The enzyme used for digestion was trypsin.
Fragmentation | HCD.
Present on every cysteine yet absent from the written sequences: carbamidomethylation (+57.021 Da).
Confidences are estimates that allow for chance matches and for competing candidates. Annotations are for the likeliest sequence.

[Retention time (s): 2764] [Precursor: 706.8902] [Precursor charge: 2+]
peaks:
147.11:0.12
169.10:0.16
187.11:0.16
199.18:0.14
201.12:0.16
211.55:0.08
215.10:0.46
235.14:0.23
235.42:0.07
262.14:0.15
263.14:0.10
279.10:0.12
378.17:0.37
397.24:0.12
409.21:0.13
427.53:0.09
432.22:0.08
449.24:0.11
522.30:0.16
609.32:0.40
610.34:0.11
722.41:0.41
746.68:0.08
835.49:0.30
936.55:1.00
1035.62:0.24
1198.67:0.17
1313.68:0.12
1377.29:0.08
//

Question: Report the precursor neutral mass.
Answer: Neutral mass: 1411.766 Da; formula: (m/z − 1.00728) × 2.

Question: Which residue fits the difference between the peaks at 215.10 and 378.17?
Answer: Observed 163.07, residue mass 163.06, matched to tyrosine (Y).

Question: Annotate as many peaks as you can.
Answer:
  147.11 y1 +K
  262.14 y2 +D
  409.21 y3 +F
  522.30 y4 +L
  609.32 y5 +S
  722.41 y6 +L
  835.49 y7 +I
  936.55 y8 +T
  1035.62 y9 +V
  1198.67 y10 +Y
  1313.68 y11 +D
  215.10 b2 +VD
  378.17 b3 +Y
  187.11 a2
  201.12 int(VT)
  235.14 int(YV-CO)
  263.14 int(YV)
  279.10 int(DY)

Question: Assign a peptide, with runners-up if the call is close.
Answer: VDYVTILSLFDK
How sure: 0.99

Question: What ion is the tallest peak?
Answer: Ion y8 is the peak at m/z 936.55: the last 8 residues (TILSLFDK), charge 1+.

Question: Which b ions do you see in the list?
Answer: b2 and b3.

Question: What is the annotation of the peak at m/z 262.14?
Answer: m/z: 262.14 | Ion: y2 | Description: the last 2 residues (DK), charge 1+